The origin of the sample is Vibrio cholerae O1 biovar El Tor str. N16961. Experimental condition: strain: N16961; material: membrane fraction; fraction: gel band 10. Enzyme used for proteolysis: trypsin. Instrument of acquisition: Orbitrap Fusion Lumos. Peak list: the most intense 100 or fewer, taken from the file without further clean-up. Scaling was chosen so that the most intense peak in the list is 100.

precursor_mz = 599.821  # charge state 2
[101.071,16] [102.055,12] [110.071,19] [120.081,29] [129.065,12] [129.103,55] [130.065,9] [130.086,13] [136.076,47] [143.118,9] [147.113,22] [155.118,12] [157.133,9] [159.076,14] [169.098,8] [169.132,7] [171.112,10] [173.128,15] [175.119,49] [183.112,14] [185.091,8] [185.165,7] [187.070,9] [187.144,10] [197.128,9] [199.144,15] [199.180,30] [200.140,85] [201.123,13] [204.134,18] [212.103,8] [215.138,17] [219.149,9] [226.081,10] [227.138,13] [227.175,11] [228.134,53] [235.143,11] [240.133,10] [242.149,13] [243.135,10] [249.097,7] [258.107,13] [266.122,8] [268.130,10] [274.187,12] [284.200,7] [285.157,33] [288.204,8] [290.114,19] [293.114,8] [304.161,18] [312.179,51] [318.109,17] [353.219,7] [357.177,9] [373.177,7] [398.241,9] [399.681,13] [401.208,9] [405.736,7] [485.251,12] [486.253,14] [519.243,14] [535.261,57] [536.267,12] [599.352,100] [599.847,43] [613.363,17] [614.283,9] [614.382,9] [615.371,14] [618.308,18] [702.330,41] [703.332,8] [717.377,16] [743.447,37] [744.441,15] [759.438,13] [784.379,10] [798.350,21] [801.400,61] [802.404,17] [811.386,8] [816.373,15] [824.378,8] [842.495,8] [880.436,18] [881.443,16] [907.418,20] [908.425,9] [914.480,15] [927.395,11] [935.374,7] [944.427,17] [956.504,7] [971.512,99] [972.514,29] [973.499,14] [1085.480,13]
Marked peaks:
mz,ion
101.07,immonium Q
110.07,immonium H
120.08,immonium F
175.12,y1
200.14,a2
228.13,b2
268.13,b3-NH3
284.20,internal IGI
285.16,b3
312.18,y2
398.24,b4
401.21,y6^2
486.25,y8^2
702.33,y5
703.33,y5+i
784.38,y6-NH3
801.40,y6
802.40,y6+i
914.48,y7
971.51,y8
972.51,y8+i
Candidate sequences:
- NIGIVFQDHR (99%)
Mods: none | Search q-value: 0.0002 | Taxon: Vibrio cholerae | Observed mass: 1197.627 Da